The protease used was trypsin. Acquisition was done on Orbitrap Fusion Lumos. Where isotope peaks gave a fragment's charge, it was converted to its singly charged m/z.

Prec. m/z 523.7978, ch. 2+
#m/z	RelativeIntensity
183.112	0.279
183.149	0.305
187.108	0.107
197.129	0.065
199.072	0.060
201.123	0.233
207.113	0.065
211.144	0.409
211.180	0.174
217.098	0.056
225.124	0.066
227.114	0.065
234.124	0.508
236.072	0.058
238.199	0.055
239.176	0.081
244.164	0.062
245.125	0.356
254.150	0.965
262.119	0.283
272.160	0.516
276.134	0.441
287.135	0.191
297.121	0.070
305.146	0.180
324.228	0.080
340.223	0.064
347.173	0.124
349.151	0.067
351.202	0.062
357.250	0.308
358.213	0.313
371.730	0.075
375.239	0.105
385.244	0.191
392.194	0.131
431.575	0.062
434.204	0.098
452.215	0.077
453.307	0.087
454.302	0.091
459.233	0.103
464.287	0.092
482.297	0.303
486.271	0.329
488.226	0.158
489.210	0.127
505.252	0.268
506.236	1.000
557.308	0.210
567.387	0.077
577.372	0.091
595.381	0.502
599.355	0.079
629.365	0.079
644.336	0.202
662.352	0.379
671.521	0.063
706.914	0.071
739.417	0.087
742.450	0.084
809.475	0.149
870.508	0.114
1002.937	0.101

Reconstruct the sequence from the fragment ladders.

The precursor has m/z 523.7978 and charge 2+, which gives a neutral mass of 1045.581 Da.

y ions, from the C-terminus, starting at water plus a proton (19.018):
y ion 305.146: +286.128 = a gap, left open
y ion 452.215: +147.069 = F
y ion 662.352: +210.137 = a gap that fits L/I + P (order open)
What remains between the final y ion and the whole peptide (MH+)? 384.24 = a gap, left open

b series, read from the N-terminus, beginning at a proton (1.007):
b2 201.123: +200.116 = a gap that fits L/I + S, or T + V (order open)
b3 272.160: +71.037 = A
b4 385.244: +113.084 = L/I
b5 482.297: +97.053 = P
b6 595.381: +113.084 = L/I
b7 742.450: +147.069 = F
b8 870.508: +128.058 = Q
Between the last b ion and the whole peptide (MH+ - H2O): 158.07 = a gap that fits A + S, or G + T (order open)

Result: <200.116>ALPLFQ<158.07>, incomplete where a mass is shown. Each L may be isoleucine.

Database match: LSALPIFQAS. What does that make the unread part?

200.116: LS, 200.116 by calculation
158.07: AS, 158.069 by calculation
Peptide mass: 1045.581 Da (calculated).

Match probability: 99%
Labelled peaks: 183.112 is b2-H2O; 201.123 is b2; 244.164 is a3; 254.150 is b3-H2O; 272.160 is b3; 287.135 is y3-H2O; 305.146 is y3; 324.228 is int. LPI; 347.173 is int. FQA; 357.250 is a4; 358.213 is int. PIF; 385.244 is b4; 434.204 is y4-H2O; 452.215 is y4; 454.302 is a5; 464.287 is b5-H2O; 482.297 is b5; 486.271 is int. PIFQ; 557.308 is int. PIFQA; 567.387 is a6; 577.372 is b6-H2O; 595.381 is b6; 644.336 is y6-H2O; 662.352 is y6; 742.450 is b7; 870.508 is b8